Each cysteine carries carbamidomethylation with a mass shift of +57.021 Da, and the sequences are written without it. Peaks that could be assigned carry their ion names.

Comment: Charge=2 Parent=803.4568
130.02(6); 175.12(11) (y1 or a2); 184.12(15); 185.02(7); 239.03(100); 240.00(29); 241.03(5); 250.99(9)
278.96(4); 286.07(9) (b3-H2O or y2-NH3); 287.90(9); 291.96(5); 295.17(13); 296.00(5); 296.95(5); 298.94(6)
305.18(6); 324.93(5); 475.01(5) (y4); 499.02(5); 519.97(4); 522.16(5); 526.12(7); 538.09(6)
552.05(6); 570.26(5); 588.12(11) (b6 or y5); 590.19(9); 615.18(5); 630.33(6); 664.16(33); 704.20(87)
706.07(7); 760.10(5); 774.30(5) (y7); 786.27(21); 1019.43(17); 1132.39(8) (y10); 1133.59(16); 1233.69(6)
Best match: TTTAVNPFSVLATKR (favoured, 65%)
Observed mass: 1604.899 Da

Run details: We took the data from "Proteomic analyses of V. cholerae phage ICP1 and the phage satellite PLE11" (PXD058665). The study covers Vibrio cholerae O1 biovar El Tor str. N16961 and Vibrio phage ICP1_2006_E. Recorded for this sample: strain: ICP1_2006_Dha_E deltaCRISPR deltacas2-3; material: purified ICP1 virions; genotype: PLE-negative host; treatment: infection with ICP1_2006_Dha_E deltaCRISPR deltacas2-3 at MOI 2.5. Cleavage enzyme: trypsin. Recorded with HCD fragmentation (instrument: Orbitrap Fusion Lumos). Fragment tolerance: 0.5 m/z.